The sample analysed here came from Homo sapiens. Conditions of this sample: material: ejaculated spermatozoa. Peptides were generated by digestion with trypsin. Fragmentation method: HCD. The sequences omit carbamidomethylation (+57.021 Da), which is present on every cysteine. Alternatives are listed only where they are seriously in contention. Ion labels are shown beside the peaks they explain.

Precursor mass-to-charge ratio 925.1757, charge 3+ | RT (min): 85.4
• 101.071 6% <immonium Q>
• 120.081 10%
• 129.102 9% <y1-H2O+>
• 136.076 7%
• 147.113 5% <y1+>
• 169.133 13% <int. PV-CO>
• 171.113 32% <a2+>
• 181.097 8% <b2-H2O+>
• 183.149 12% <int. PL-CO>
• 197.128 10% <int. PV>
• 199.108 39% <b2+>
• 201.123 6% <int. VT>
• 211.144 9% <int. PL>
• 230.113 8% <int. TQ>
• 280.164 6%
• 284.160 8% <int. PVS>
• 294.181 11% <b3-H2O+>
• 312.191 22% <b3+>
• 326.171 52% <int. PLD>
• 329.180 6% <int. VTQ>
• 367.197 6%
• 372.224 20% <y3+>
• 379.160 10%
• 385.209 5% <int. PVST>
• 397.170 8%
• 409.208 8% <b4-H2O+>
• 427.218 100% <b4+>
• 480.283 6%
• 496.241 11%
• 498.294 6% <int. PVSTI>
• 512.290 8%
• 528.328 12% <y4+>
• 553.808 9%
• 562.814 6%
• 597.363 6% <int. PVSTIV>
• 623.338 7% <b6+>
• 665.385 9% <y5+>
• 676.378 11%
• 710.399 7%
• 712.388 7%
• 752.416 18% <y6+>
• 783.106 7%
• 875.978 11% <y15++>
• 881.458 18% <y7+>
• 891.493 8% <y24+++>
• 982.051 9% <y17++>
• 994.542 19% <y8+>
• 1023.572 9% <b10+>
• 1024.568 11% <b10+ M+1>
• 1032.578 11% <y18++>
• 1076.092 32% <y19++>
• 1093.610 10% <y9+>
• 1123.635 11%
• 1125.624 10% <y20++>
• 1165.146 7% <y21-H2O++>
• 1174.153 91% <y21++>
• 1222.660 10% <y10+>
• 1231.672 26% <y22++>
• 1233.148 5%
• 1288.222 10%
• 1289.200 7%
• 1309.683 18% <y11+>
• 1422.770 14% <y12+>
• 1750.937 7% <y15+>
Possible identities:
1. TPLDPVSTIVTQVLSEVIESHRPQK, 99%
Chemical formula: C122H205N33O40; Explained intensity: 84%; Bonds covered: 20 of 24; Protein match: Fibrous sheath-interacting protein 2 (FSIP2, Q5CZC0); Protein positions: 4273-4297; Taxon: Homo sapiens; Measured neutral mass: 2772.505 Da; Stretches of unproven order: I9-V10, T11-V13, P23-Q24